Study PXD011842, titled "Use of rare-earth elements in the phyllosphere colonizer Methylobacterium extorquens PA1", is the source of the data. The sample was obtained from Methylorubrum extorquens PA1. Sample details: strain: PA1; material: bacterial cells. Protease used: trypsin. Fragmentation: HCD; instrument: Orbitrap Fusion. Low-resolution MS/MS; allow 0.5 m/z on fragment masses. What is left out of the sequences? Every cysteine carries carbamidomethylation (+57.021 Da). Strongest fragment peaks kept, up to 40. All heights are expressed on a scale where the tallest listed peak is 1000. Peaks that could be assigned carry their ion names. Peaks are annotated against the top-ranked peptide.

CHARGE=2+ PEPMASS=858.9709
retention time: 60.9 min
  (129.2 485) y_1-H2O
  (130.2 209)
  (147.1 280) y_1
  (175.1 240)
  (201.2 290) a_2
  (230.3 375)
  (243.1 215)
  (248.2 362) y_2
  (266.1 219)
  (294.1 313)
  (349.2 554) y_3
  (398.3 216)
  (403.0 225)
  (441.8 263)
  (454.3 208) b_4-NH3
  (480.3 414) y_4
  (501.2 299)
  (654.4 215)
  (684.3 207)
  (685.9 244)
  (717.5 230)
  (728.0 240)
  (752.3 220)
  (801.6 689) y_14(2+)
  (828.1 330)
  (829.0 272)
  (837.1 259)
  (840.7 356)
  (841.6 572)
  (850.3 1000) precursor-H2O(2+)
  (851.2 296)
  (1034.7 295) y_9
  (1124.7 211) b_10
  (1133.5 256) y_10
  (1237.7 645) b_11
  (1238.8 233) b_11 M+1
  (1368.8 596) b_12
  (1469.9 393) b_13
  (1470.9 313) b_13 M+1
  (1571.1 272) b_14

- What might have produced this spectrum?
  DLNQLVRPSTIMTTK
Estimated probability: 0.99
Lower-ranked matches: none

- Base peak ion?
  m/z 850.3 is identified as precursor-H2O(2+), representing the whole peptide after loss of water.

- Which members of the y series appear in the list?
  y1, y2, y3, y4, y9, y10 and y14.